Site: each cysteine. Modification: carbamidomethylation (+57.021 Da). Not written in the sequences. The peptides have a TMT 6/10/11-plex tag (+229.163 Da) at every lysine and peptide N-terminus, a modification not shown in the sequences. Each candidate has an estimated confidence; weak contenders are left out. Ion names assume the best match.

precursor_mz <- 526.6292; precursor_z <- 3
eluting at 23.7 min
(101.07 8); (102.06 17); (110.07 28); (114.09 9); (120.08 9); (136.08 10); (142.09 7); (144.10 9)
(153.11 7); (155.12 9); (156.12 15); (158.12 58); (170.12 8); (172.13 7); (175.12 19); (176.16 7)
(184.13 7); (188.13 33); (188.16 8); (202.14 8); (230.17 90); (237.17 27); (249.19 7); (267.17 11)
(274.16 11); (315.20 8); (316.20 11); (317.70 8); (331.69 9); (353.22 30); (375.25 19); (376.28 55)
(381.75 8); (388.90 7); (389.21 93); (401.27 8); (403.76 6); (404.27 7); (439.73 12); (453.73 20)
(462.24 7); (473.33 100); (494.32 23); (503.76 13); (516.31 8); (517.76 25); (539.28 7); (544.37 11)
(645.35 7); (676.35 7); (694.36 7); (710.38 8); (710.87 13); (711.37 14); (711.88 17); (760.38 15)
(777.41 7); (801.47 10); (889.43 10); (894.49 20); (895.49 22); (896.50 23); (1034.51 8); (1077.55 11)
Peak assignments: 376.28 is y(1) +K | 473.33 is y(2) +P | 237.17 is y(2)++ | 544.37 is y(3) +A | 801.47 is y(5) +EQ | 267.17 is b(2)++ +FR | 331.69 is b(3)++ +E | 777.41 is b(4) +D | 389.21 is b(4)++ | 453.73 is b(5)++ +E | 1034.51 is b(6) +Q | 517.76 is b(6)++ | 516.31 is b(2)-NH3 | 645.35 is b(3)-NH3 | 760.38 is b(4)-NH3 | 889.43 is b(5)-NH3 | 101.07 is immonium Q | 102.06 is immonium E | 120.08 is immonium F | 230.17 is whole tag
Top candidate: FREDEQAPK
Est. probability: 99%
PTMs: only the fixed ones; Chemical formula: C64[13C]8H114N16[15N]2O21; Theoretical neutral mass: 1576.8615 Da; Precursor error: +2.7 ppm; Intensity explained: 48%; Taxon: Mus musculus

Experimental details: Source organism: Mus musculus. The sample: strain: C57BL/6 background; material: tibialis anterior muscle; health: mixed: healthy and Duchenne muscular dystrophy models; time: 16 weeks of age; multiplexed genotypes: wild type, mdx, mdx52 (3 mice each); fraction: IEF fraction 59. The digesting enzyme was trypsin. The instrument in this experiment was Q Exactive; ions were fragmented by HCD.